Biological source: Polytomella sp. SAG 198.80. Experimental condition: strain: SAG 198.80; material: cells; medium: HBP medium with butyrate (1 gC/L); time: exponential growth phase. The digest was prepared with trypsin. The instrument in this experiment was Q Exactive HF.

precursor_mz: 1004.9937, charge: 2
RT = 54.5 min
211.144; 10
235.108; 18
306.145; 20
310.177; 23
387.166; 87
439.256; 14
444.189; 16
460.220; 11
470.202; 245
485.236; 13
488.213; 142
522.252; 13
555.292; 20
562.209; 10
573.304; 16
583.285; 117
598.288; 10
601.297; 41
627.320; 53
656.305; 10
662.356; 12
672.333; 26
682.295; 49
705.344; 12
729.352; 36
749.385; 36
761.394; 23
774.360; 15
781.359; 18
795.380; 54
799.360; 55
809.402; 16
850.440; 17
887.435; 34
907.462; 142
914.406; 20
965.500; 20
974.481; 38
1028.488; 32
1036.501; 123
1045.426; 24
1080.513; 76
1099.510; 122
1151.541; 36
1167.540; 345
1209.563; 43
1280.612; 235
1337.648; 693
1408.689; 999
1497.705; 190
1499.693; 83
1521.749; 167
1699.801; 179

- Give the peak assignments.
  y13 (1408.69); y12 (1337.65); y10 (1167.54); b4-18 (470.20); y11 (1280.61); b16 (1699.80); y14 (1521.75); y8 (907.46); b4 (488.21); y9 (1036.50); b5-18 (583.29); b3 (387.17); b5 (601.30); b7 (729.35); y6 (749.39); b6 (672.33); y2 (310.18); y14^2+ (761.39); y7 (850.44); a5 (573.30); y4 (522.25); a4 (460.22)

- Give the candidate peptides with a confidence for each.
  [Gln->pyro-Glu]-QFQTIAGLMEGTARPDYK
Chance of being right: 0.99

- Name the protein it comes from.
  H(+)-exporting diphosphatase (PPAR00522_LOCUS9440, A0A6U0VPJ2, Polytomella parva), residues 618 to 635.

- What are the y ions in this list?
  y2, y4, y6, y7, y8, y9, y10, y11, y12, y13 and y14.

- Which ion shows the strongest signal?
  m/z 1408.689 corresponds to y13, i.e. the last 13 residues (AGLMEGTARPDYK), charge 1+.

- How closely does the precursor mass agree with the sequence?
  Calc. m/z 1004.9935, error +0.2 ppm.